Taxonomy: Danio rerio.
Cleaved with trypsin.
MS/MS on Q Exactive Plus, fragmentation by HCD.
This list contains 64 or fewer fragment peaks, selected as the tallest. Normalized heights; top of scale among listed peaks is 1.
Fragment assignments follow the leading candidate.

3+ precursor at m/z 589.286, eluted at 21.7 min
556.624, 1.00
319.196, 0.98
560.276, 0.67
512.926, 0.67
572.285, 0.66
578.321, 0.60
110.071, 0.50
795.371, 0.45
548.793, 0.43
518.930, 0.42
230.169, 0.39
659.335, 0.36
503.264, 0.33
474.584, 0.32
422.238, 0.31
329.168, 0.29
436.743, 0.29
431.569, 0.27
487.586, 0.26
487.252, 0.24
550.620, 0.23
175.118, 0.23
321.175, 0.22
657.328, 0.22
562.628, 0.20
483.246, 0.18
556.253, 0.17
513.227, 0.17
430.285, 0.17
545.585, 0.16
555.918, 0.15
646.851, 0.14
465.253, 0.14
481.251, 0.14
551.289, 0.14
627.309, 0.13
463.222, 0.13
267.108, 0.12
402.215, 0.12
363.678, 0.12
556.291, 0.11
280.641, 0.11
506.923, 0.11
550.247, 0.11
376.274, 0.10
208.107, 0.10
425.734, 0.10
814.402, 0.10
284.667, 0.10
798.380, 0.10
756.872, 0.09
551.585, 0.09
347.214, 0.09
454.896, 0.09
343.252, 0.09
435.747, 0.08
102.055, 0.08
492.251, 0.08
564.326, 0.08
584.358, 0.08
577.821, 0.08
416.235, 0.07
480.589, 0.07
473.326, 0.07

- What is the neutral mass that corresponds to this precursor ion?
  1764.836 Da. Working: subtract the proton mass 1.00728 from the m/z, then multiply by 3.

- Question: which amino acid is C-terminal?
  Leucine or isoleucine (L/I)

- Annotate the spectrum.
  y4 at 513.227, y5++ +K(tmt) at 435.747, y7++ +PE at 548.793, b3 +(tmt)-TGD at 503.264, b7++ at 627.309, b4-H3PO4 at 572.285, b6-H3PO4 at 798.380, b7-H3PO4++ at 578.321, b8-H3PO4++ at 646.851, prec-H3PO4+++ at 556.624, internal PEK(tmt) at 584.358, imm E at 102.055, imm H at 110.071, whole tag at 230.169

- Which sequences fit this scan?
  (tmt)-TGDS(ph)PEK(tmt)HEDL
Reliability: 99%

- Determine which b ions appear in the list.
  b3 and b7.

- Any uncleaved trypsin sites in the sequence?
  Yes: after K7 (1 in all).

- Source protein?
  Cysteine-rich with EGF-like domain protein 2 (creld2, Q7SXF6), residues 331 to 341.

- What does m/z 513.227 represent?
  The peak at m/z 513.227 is the ion y4, which here means the last 4 residues (HEDL), charge 1+.